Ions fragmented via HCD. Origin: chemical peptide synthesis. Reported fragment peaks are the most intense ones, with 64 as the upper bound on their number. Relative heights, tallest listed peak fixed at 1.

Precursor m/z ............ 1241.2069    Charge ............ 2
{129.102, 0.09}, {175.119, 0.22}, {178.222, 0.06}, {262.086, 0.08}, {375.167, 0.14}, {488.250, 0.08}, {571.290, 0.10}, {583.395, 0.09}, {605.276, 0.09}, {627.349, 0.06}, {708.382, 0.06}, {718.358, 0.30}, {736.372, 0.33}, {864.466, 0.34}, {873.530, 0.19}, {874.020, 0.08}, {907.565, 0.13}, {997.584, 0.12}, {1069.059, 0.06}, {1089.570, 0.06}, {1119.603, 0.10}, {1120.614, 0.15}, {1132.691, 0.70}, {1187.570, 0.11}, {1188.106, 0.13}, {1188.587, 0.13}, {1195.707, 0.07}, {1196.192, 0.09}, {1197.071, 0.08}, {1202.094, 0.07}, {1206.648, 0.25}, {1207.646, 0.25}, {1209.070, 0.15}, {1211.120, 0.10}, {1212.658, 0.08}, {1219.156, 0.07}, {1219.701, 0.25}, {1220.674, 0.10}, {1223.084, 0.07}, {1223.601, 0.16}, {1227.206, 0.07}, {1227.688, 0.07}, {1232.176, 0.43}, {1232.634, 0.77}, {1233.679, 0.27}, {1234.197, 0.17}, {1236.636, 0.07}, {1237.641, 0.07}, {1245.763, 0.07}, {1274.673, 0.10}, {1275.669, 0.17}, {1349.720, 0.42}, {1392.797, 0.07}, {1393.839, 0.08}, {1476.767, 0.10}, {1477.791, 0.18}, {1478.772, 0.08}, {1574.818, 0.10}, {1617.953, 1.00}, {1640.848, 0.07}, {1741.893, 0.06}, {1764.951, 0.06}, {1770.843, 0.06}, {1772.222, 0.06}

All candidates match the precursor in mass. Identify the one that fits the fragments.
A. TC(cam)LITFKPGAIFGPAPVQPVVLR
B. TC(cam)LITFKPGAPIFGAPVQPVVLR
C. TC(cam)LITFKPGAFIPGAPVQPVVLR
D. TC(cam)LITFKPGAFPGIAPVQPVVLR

Answer: C
Match counts for b and y ions: 15 for A, 13 for B, 17 for C and 15 for D.

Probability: 0.99
Peak labels: 175.119 = y1; 262.086 = b2; 375.167 = b3; 488.250 = b4; 571.290 = b5-H2O; 583.395 = y5; 718.358 = b6-H2O; 736.372 = b6; 864.466 = b7; 873.530 = y17²⁺; 907.565 = y8; 997.584 = y19²⁺; 1089.570 = b10; 1132.691 = y11; 1236.636 = b11; 1237.641 = b11 isotope; 1245.763 = y12; 1349.720 = b12; 1574.818 = b15; 1617.953 = y16